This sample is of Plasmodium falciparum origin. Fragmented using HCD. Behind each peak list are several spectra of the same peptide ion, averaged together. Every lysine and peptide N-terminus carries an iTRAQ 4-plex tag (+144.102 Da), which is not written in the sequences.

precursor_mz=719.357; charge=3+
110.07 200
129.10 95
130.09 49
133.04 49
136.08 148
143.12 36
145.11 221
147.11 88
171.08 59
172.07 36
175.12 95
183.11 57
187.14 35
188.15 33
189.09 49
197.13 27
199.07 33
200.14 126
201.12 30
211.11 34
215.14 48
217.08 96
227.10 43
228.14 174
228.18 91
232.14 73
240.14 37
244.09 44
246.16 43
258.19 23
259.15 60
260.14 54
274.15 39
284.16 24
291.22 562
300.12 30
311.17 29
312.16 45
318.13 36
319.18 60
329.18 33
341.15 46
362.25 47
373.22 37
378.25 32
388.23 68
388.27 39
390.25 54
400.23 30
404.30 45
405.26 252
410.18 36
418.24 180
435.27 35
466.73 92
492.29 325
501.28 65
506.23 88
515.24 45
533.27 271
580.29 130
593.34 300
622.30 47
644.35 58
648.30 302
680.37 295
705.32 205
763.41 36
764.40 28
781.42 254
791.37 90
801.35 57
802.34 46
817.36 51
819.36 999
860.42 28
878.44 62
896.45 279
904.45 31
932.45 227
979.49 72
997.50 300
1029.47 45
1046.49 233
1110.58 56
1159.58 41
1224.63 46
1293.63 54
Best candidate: SSVDDGNINLTDTSTSNK, 99%
Modifications: only the fixed ones; Elemental formula: C81[13C]6H146N24[15N]2O37; Matched intensity: 74%
Marked peaks: 291.22 is y1+; 405.26 is y2+; 492.29 is y3+; 593.34 is y4+; 680.37 is y5+; 781.42 is y6+; 896.45 is y7+; 997.50 is y8+; 1110.58 is y9+; 1224.63 is y10+; 232.14 is b1+; 319.18 is b2+; 418.24 is b3+; 533.27 is b4+; 648.30 is b5+; 705.32 is b6+; 819.36 is b7+; 932.45 is b8+; 1046.49 is b9+; 1159.58 is b10+; 388.23 is y2-NH3+; 763.41 is y6-H2O+; 764.40 is y6-NH3+; 878.44 is y7-H2O+; 979.49 is y8-H2O+; 400.23 is b3-H2O+; 801.35 is b7-H2O+; 802.34 is b7-NH3+; 1029.47 is b9-NH3+; 390.25 is a3+; 791.37 is a7+; 904.45 is a8+; 171.08 is int. TS-H2O; 172.07 is int. GN; 187.14 is int. LT-CO; 189.09 is int. TS; 197.13 is int. LT-H2O; 199.07 is int. TD-H2O; 200.14 is int. NI-CO; 215.14 is int. LT; 217.08 is int. TD; 228.14 is int. NI; 300.12 is int. TDT-H2O; 311.17 is int. NLT-H2O; 318.13 is int. TDT; 329.18 is int. NLT; 145.11 is tag ion